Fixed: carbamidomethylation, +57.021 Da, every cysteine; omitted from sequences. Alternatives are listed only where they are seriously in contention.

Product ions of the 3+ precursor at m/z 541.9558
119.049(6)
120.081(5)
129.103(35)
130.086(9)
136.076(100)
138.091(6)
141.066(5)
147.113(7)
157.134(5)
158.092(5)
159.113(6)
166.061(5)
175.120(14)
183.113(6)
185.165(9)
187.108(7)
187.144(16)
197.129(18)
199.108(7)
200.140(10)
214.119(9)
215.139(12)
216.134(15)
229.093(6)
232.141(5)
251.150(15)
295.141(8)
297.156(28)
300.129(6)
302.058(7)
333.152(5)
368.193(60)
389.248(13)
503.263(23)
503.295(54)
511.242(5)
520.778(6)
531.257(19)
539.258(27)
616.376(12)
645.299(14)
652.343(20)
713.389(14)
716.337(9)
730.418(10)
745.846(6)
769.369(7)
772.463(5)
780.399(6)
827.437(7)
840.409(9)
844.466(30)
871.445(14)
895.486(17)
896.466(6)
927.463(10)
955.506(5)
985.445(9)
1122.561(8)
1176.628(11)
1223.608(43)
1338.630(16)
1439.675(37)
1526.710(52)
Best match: LHSSNLQNNINTLR
Posterior probability: 99%
Also possible: n/a
Modified residues: none | Precursor mass error: -2.0 ppm | Share of listed intensity explained: 24% | Bond coverage: 9 of 13 | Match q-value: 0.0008 | From protein: Uncharacterized protein (Fjoh_3598, A5FDW3) | Neutral mass: 1622.846 Da | Order not shown by the fragments: L1-H2, S3-N5, T12-L13
Marked peaks:
158.092  y1-NH3
175.120  y1
251.150  b2
389.248  y3
503.295  y4
539.258  b5
616.376  y5
652.343  b6
713.389  y6-NH3
730.418  y6
780.399  b7
827.437  y7-NH3
844.466  y7
955.506  y8-NH3

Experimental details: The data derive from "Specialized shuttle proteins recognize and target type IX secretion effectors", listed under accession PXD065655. The sample under study is from Flavobacterium johnsoniae. The sample: strain: CJ1827 (streptomycin-resistant derivative of ATCC 17061); material: cell lysate; medium: Casitone Yeast Extract (CYE); extract: anti-GFP co-immunoprecipitation after DSSO cross-linking. The protease used was trypsin. Acquisition instrument: Q Exactive Plus. Multiply charged fragments may be listed at their singly charged m/z, since the data were charge-deconvoluted.